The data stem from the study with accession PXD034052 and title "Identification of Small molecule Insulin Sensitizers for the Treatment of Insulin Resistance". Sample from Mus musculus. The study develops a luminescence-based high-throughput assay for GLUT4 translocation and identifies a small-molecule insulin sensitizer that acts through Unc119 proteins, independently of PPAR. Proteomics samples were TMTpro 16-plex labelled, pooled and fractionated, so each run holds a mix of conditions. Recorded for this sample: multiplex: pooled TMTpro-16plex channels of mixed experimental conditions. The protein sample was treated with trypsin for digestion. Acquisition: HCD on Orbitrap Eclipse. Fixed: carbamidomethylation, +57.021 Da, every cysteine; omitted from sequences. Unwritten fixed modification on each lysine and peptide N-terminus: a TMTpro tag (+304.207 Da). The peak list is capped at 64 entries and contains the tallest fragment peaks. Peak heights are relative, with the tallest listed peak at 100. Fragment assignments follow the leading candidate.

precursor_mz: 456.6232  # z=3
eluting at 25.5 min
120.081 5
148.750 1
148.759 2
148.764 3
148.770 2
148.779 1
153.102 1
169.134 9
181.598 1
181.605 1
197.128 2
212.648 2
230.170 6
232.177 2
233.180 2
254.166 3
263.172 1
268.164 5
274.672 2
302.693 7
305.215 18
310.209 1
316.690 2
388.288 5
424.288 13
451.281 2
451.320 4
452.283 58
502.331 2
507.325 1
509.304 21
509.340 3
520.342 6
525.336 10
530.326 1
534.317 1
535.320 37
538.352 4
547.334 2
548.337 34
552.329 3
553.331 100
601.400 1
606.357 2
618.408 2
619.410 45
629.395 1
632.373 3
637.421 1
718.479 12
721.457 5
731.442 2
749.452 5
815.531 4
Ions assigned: y1 +K at 451.32, y2 +S[-18.0106] at 520.34, y3 +V at 619.41, y3^2 at 310.21, y4 +V at 718.48, y5 +P at 815.53, b1 +F at 452.28, b2 +T at 553.33, b4 +PV at 749.45, y2-H2O at 502.33, y3-H2O at 601.40, b2-H2O at 535.32, b3-H2O at 632.37, b4-H2O at 731.44, a1 at 424.29, a2 at 525.34, a4 at 721.46, PV-CO internal at 169.13, PV internal at 197.13, VVS[-18.0106] internal at 268.16, imm(F) at 120.08, cleaved tag at 305.22
Top candidate: FTPVVS[-18.0106]K
Estimated probability: 90%
Other candidates: none in contention
Modifications: dehydration on S6
Elemental formula: C53[13C]14H108N10[15N]4O15
Calculated mass: 1366.8470 Da
Matched intensity: 74%
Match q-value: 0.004
Source protein: Zyxin (Zyx, Q62523)
Precursor neutral mass: 1366.848 Da
Order not fixed by the main ion series: none